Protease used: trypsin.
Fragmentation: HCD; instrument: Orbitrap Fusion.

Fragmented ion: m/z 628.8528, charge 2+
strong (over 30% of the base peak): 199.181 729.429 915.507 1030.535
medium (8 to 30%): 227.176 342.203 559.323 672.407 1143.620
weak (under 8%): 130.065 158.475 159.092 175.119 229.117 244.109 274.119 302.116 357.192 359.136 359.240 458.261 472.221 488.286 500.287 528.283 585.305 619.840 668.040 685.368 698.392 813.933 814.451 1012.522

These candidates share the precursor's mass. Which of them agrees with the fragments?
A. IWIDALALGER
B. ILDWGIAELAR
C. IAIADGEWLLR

(B)
Looking at matched b and y ions, we get 4 for A, 15 for B and 2 for C.

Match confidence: 0.99
Identified fragments:
159.092  Imm-W
175.119  y1
199.181  a2
227.176  b2
229.117  internal LD
244.109  internal WG
274.119  internal DW-CO
302.116  internal DW
342.203  b3
357.192  internal WGI
359.136  internal DWG
359.240  y3
458.261  y8^2
472.221  internal LDWG
488.286  y4
500.287  a4
528.283  b4
559.323  y5
585.305  b5
672.407  y6
698.392  b6
729.429  y7
915.507  y8
1012.522  y9-H2O
1030.535  y9
1143.620  y10